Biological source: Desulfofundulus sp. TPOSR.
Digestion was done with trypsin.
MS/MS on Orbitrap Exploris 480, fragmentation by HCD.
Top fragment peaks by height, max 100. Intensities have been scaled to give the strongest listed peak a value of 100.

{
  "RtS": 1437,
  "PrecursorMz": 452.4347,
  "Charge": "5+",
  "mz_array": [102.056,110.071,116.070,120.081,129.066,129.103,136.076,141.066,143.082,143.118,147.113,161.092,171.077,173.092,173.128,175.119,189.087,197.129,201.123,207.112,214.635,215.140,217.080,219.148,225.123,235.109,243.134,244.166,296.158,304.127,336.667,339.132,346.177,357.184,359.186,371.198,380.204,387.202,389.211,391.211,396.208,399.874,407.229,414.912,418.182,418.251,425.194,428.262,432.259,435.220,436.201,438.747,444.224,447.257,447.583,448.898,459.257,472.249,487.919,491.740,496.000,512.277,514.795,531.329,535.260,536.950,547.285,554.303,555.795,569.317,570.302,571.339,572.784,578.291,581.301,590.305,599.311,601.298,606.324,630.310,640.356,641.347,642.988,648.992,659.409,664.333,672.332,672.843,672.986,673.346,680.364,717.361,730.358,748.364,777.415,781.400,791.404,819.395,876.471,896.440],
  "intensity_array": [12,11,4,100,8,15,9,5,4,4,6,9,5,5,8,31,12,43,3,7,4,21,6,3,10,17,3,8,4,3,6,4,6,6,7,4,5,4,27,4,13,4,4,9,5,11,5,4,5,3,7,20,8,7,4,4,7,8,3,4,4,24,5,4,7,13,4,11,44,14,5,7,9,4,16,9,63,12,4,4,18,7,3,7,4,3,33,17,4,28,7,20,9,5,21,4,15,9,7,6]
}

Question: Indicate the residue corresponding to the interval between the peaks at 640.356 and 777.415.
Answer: That is a gap of 137.059, so it matches histidine (H) (residue mass 137.059).

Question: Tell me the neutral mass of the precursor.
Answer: The value is 2257.137 Da, the product of (m/z − 1.00728) and 5.

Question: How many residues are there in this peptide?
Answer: Its length is 19 residues.

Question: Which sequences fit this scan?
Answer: ELAERVTDFSSFVHAHREK (confidence 0.99)

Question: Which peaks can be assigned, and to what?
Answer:
mz,ion
147.113,y1 +K
432.259,y3 +RE
569.317,y4 +H
640.356,y5 +A
777.415,y6 +H
389.211,y6^2
876.471,y7 +V
438.747,y7^2
512.277,y8^2 +F
555.795,y9^2 +S
399.874,y10^3 +S
672.843,y11^2 +F
448.898,y11^3
730.358,y12^2 +D
648.992,y16^3
243.134,b2 +EL
599.311,b5 +AER
129.103,y1-18
380.204,y6-18^2
547.285,y9-17^2
590.305,y10-18^2
664.333,y11-17^2
225.123,b2-18
296.158,b3-18
581.301,b5-18
680.364,b6-18
391.211,b7-18^2
896.440,b8-18
102.056,a1
215.140,a2
173.128,int VT-28
189.087,int TD-28
201.123,int VT
207.112,int FS-28
217.080,int TD
235.109,int FS
472.249,int RVTD
110.071,H immonium
120.081,F immonium

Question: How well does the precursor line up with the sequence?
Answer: A theoretical m/z of 452.4321 puts the error at +5.8 ppm.

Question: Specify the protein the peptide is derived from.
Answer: Iron-sulfur cluster-binding protein (SAMN02745219_00336, A0A1M6B7J8, Desulfofundulus thermosubterraneus), residues 575 to 593.